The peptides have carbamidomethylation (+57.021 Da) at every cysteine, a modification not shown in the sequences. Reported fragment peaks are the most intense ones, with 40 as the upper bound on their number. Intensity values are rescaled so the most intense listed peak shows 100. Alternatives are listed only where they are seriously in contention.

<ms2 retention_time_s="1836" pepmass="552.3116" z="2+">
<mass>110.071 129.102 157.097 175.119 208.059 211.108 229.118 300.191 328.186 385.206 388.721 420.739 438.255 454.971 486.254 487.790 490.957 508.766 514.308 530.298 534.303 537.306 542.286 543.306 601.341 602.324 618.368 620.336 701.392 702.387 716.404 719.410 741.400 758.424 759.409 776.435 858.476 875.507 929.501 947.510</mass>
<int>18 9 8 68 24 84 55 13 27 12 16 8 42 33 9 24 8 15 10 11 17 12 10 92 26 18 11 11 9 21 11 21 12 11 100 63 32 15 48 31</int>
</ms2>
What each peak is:
175.119,y1
618.368,y5
719.410,y6
776.435,y7
388.721,y7^2+
875.507,y8
438.255,y8^2+
487.790,y9^2+
229.118,b2
328.186,b3
385.206,b4
486.254,b5
929.501,b9
514.308,y4-NH3
601.341,y5-NH3
702.387,y6-NH3
758.424,y7-H2O
759.409,y7-NH3
858.476,y8-NH3
211.108,b2-H2O
300.191,a3
543.306,prec-H2O^2+
129.102,internal VG-CO
157.097,internal VG
Peptide: (ac)-SVVGTSSLRR
Reliability: near certain
Modified residues: acetylation on the N-terminus; Formula: C45H82N16O16; Theoretical neutral mass: 1102.6095 Da; Explained intensity: 77%; Backbone bonds with an ion: 6 of 9; Residues the ladder does not order: S6-R9

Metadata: Organism: Homo sapiens. Proteins were cut into peptides with trypsin. Fragmentation was done with HCD.